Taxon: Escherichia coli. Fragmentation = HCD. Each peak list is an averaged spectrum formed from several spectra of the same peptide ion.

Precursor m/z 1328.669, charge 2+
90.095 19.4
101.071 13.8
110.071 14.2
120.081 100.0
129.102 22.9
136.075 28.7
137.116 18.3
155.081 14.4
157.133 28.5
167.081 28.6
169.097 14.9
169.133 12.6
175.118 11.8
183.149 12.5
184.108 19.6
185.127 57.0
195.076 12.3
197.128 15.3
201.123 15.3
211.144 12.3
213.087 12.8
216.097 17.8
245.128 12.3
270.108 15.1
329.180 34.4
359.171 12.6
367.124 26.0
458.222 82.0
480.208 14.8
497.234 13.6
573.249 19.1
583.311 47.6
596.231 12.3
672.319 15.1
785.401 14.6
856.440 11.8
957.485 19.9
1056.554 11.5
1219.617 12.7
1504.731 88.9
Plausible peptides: {"AIFPNPNGDLLPGMYVTALVDEGSR[+10.0083]": "90%"}
PTMs: a heavy SILAC label on R25 | Molecular formula: C112[13C]6H184N26[15N]4O37S | Monoisotopic mass: 2655.3242 Da | Bonds covered: 11 of 24 | Stretches of unproven order: A1-I2, F3-L11, P12-M14, G23-R25
Peak identities:
120.081 imm. F
136.075 imm. Y
155.081 internal PG
157.133 a_2
183.149 internal LP-CO
185.127 b_2
201.123 internal VT
211.144 internal LP
245.128 internal FP
329.180 y_3
359.171 internal FPN
458.222 y_4
497.234 internal PNGDL
573.249 y_5
672.319 y_6
785.401 y_7
856.440 y_8
957.485 y_9
1056.554 y_10
1219.617 y_11
1504.731 y_14